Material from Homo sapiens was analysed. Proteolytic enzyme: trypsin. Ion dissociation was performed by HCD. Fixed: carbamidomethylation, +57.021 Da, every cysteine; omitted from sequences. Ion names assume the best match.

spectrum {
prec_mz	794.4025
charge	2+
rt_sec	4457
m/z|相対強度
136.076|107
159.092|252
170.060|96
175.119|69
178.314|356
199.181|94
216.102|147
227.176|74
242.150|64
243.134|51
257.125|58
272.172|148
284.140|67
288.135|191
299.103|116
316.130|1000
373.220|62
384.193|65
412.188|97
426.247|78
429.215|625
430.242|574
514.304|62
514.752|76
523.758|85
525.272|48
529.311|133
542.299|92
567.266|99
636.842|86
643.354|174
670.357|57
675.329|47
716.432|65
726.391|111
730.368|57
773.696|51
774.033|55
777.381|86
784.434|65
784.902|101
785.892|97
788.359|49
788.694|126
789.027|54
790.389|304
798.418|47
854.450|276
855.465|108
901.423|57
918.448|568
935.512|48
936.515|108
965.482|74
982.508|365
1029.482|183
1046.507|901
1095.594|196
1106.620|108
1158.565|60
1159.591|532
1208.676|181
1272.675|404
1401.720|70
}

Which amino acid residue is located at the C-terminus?
It is proline (P).

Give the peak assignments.
316.13 is b_2 | 1046.51 is y_9 | 429.22 is b_3 | 430.24 is y_4 | 918.45 is y_8 | 1159.59 is y_10 | 1272.68 is y_11 | 982.51 is y_9-CH4SO | 790.39 is y_7 | 854.45 is y_8-CH4SO | 159.09 is W immonium | 1095.59 is y_10-CH4SO | 288.14 is a_2 | 1029.48 is y_9-NH3 | 1208.68 is y_11-CH4SO | 643.35 is y_6 | 272.17 is y_2 | 529.31 is y_5 | 726.39 is y_7-CH4SO | 785.89 is precursor-NH3++ | 199.18 is int(LL-CO) | 542.30 is b_4 | 636.84 is y_11++ | 523.76 is y_9++ | 514.75 is y_9-H2O++ | 227.18 is int(LL) | 1401.72 is y_12 | 242.15 is int(LQ) | 373.22 is y_3 | 514.30 is a_4 | 1158.57 is b_9 | 257.13 is int(QQ) | 670.36 is b_5 | 901.42 is y_8-NH3 | 243.13 is int(EL) | 798.42 is b_6

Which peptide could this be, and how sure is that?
{"WELLQQM[Oxidation]NVGTRP": 0.99}

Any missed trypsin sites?
The peptide contains none.

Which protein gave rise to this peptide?
Keratin, type II cytoskeletal 2 epidermal (KRT2, P35908), residues 210 to 222.

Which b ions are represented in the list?
b2, b3, b4, b5, b6 and b9.

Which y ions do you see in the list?
y2, y3, y4, y5, y6, y7, y8, y9, y10, y11 and y12.